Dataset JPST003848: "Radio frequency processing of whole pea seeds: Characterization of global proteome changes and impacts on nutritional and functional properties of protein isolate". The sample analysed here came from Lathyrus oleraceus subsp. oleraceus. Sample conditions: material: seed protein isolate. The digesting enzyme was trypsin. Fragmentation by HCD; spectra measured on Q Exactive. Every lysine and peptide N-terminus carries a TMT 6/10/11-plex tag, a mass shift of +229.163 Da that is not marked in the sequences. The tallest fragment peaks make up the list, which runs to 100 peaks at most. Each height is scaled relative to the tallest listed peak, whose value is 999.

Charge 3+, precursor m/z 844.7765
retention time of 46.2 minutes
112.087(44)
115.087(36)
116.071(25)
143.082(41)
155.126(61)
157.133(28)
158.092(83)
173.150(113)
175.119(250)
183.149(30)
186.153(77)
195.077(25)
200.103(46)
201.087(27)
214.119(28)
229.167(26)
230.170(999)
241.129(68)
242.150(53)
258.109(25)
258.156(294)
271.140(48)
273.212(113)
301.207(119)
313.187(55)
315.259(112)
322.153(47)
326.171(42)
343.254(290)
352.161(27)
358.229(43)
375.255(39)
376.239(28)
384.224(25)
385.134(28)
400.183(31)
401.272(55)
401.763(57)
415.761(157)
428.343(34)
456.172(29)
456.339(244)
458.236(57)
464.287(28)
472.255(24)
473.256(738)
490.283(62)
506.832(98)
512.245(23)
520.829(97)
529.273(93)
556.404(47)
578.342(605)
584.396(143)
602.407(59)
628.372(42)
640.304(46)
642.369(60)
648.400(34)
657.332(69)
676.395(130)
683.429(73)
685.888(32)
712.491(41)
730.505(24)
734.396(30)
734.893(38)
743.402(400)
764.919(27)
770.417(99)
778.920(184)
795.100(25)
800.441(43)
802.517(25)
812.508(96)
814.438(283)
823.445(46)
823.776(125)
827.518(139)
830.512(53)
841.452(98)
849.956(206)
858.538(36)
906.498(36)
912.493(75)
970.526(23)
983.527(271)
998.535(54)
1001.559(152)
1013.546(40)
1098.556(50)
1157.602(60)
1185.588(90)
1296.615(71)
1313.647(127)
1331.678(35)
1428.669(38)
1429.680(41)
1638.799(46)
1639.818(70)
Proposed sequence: AGDKPLDQSDAAAIQAAEM(ox)R
Estimated confidence: 99%
Runners-up: none close
Modifications: oxidation on M19; Matched intensity: 71%; Bonds covered: 17 of 19; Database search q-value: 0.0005; Protein's organism: Pisum sativum; Precursor neutral mass: 2531.308 Da; Residues the ladder does not order: A16-E18
What each peak is: imm(R-NH3) = 112.087; internal AA-CO = 115.087; internal AA = 143.082; y1-NH3 = 158.092; y1 = 175.119; internal QA = 200.103; internal AE = 201.087; internal AAA = 214.119; tag ion = 230.170; internal IQ = 242.150; internal DAA = 258.109; y2-CH4SO = 258.156; internal QAA = 271.140; a1 = 273.212; b1 = 301.207; internal AIQ = 313.187; y2 = 322.153; internal PLD = 326.171; y6-H2O++ = 352.161; b2 = 358.229; internal AAIQ = 384.224; internal QAAE = 400.183; b4++ = 415.761; y4-CH4SO = 458.236; b5++ = 464.287; b3 = 473.256; b6++ = 520.829; y5-CH4SO = 529.273; b7++ = 578.342; b8++ = 642.369; y6-CH4SO = 657.332; internal DKPL = 683.429; b9++ = 685.888; b10-H2O++ = 734.396; b10-NH3++ = 734.893; b10++ = 743.402; y7-CH4SO = 770.417; b11++ = 778.920; a4 = 802.517; b4-H2O = 812.508; b12++ = 814.438; prec-CH4SO+++ = 823.445; prec-CH4SO+++ iso1 = 823.776; b4 = 830.512; y8-CH4SO = 841.452; b13++ = 849.956; b14++ = 906.498; y9-CH4SO = 912.493; b15++ = 970.526; y10-CH4SO = 983.527; y11-CH4SO = 1098.556; y12-CH4SO = 1185.588; y13-CH4SO = 1313.647; y14-CH4SO = 1428.669; y14-CH4SO iso1 = 1429.680; y16-CH4SO = 1638.799